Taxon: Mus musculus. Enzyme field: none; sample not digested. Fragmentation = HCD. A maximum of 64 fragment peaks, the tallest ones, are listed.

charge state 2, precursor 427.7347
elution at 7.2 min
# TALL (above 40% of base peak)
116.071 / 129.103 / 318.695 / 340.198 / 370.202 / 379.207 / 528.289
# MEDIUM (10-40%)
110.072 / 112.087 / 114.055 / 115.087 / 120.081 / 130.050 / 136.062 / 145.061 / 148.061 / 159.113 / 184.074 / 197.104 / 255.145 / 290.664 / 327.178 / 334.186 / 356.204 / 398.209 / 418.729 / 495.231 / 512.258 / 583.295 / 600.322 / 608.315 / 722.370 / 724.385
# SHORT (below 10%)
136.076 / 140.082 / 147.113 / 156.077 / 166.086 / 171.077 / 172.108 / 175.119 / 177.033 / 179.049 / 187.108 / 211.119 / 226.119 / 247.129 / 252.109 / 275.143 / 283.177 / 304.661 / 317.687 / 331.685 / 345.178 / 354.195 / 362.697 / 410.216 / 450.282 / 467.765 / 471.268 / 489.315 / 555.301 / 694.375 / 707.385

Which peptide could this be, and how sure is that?
(+42.01)-AGRGGAARP
Match confidence: very high, 99%

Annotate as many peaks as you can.
112.087,R-NH3 immonium
114.055,b(1)
116.071,y(1)
171.077,b(2)
255.145,y(2)-NH3
327.178,b(3)
334.186,y(7)-NH3 2+
356.204,int. GAAR
362.697,y(8)-NH3 2+
370.202,b(8) 2+
418.729,parent-H2O 2+
471.268,y(5)
495.231,b(6)-NH3
512.258,b(6)
528.289,y(6)
555.301,a(7)
583.295,b(7)
722.370,b(8)-NH3
724.385,y(8)-NH3

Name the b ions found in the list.
b1, b2, b3, b6, b7 and b8.

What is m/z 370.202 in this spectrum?
The peak at m/z 370.202 is b(8) 2+: the first 8 residues (AGRGGAAR), charge 2+.

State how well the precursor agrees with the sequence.
theoretical_mz=427.7332; error=+3.5 ppm.

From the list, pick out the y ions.
y1, y5 and y6.